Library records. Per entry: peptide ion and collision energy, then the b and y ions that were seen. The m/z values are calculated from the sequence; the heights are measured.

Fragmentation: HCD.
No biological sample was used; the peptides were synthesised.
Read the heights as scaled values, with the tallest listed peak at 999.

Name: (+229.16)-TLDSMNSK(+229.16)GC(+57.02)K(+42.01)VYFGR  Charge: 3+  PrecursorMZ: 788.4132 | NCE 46
175.119|689 y1
232.140|280 y2
331.218|829 b1
379.209|230 y3
444.302|230 b2
542.272|250 y4
559.329|999 b3
641.341|110 y5
646.361|300 b4
668.371|60 b8(2+)
776.897|50 b10(2+)
777.401|200 b5
811.446|40 y6
861.950|30 b11(2+)
891.444|130 b6
971.477|30 y7
978.476|70 b7
1028.498|110 y8

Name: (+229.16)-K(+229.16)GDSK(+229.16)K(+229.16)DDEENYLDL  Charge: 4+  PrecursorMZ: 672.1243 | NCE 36
132.102|180 y1
247.129|220 y2
294.218|20 b1(2+)
380.242|150 b3(2+)
559.355|170 b7(3+)
597.698|270 b8(3+)
640.712|50 b9(3+)
683.726|180 b10(3+)
721.740|999 b11(3+)
759.477|80 b3
776.095|529 b12(3+)
813.789|80 b13(3+)
852.132|250 b14(3+)
1082.107|40 b11(2+)

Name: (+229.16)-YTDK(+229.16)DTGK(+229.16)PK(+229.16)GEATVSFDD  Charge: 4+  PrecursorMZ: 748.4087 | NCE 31
134.045|240 y1
249.072|989 y2
393.234|120 b1
396.140|230 y3
483.172|110 y4
483.787|80 b4(2+)
494.281|40 b2
532.978|360 b8(3+)
541.300|999 b5(2+)
582.241|30 y5
591.824|110 b6(2+)
609.308|579 b3
620.335|50 b7(2+)
684.415|130 b10(3+)
703.422|60 b11(3+)
746.436|360 b12(3+)
770.115|240 b13(3+)
794.776|450 y16(3+)
798.964|130 b8(2+)
803.798|709 b14(3+)
836.821|490 b15(3+)
865.831|769 b16(3+)
866.800|130 y18(3+)
904.993|30 y13(2+)
914.854|110 b17(3+)
953.197|90 b18(3+)
955.517|210 y14(2+)
1081.593|70 b5
1394.700|50 y11

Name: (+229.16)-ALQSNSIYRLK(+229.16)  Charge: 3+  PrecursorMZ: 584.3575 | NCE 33
301.207|539 b1
323.234|40 y3(2+)
376.276|999 y1
404.766|90 y4(2+)
414.291|390 b2
461.308|110 y5(2+)
489.360|969 y2
504.824|120 y6(2+)
542.350|410 b3
561.845|110 y7(2+)
605.361|280 y8(2+)
631.856|649 b9(2+)
669.391|609 y9(2+)
688.398|250 b10(2+)
725.933|759 y10(2+)
743.425|200 b5
808.524|60 y4
830.457|519 b6
943.541|310 b7